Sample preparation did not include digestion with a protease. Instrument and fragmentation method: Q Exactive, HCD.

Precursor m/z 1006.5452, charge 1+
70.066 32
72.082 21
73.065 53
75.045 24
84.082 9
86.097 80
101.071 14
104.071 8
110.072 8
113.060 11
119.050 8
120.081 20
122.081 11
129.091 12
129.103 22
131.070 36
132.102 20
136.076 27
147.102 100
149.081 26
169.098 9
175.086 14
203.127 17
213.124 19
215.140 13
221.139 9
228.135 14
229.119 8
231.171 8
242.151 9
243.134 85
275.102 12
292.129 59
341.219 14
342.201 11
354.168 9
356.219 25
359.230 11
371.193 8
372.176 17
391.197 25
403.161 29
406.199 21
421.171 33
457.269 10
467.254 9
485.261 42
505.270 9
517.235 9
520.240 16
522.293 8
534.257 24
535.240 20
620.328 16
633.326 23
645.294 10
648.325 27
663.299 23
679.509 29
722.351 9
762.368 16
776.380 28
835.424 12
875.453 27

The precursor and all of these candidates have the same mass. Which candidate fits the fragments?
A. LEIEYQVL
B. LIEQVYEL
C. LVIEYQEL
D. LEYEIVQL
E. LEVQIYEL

Option A: LEIEYQVL. Ion types: b and y; matched: 10 for A, 3 for B, 2 for C, 7 for D and 4 for E.

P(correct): 0.99
Assigned peaks: 72.082 -> immonium V | 86.097 -> immonium L/I | 101.071 -> immonium Q | 132.102 -> y1 | 136.076 -> immonium Y | 215.140 -> a2 | 231.171 -> y2 | 243.134 -> b2 | 341.219 -> y3-H2O | 354.168 -> int EIE-H2O | 356.219 -> b3 | 359.230 -> y3 | 372.176 -> int EIE | 391.197 -> int YQV | 403.161 -> int EYQ-H2O | 406.199 -> int IEY | 421.171 -> int EYQ | 457.269 -> a4 | 467.254 -> b4-H2O | 485.261 -> b4 | 505.270 -> y4-NH3 | 520.240 -> int EYQV | 522.293 -> y4 | 534.257 -> int IEYQ | 535.240 -> int EIEY | 620.328 -> a5 | 633.326 -> y5-H2O | 648.325 -> b5 | 776.380 -> b6 | 875.453 -> b7